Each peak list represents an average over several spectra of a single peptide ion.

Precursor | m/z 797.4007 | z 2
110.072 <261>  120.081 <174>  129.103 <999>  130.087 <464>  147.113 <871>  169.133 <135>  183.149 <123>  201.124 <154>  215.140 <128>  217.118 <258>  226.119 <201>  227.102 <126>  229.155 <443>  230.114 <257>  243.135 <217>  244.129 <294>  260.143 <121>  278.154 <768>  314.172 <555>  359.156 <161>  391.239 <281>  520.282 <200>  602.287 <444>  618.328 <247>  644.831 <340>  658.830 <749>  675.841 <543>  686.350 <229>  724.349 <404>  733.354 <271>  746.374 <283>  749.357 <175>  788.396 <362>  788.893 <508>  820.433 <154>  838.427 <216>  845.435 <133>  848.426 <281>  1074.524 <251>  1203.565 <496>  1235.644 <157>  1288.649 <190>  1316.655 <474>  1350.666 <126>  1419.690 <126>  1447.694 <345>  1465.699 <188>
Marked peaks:
  120.081 imm. F
  129.103 y1-H2O
  130.087 y1-NH3
  147.113 y1
  215.140 EL-CO internal
  226.119 b2-H2O
  227.102 b2-NH3
  243.135 EL internal
  244.129 b2
  260.143 y2-H2O
  278.154 y2
  359.156 b3
  391.239 y3
  520.282 y4
  602.287 b10^2
  618.328 y10^2
  658.830 b11^2
  675.841 y11^2
  724.349 b12^2
  733.354 y12^2
  746.374 y6
  749.357 b6
  788.396 precursor-H2O^2
  788.893 precursor-NH3^2
  820.433 a7
  848.426 b7
  1074.524 b9
  1203.565 b10
  1235.644 y10
  1288.649 a11
  1316.655 b11
  1350.666 y11
  1419.690 a12
  1447.694 b12
  1465.699 y12
Potential peptides:
  KDDFSRVPEELMK, 0.99
Mods: none | Chemical formula: C69H112N18O23S | Calculated mass: 1592.7868 Da | Matched intensity: 79% | Cleavages seen: 9 of 12 | Residues the ladder does not order: F4-R6, P8-E9

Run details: The sample derives from Escherichia coli. For these spectra the fragmentation method was HCD.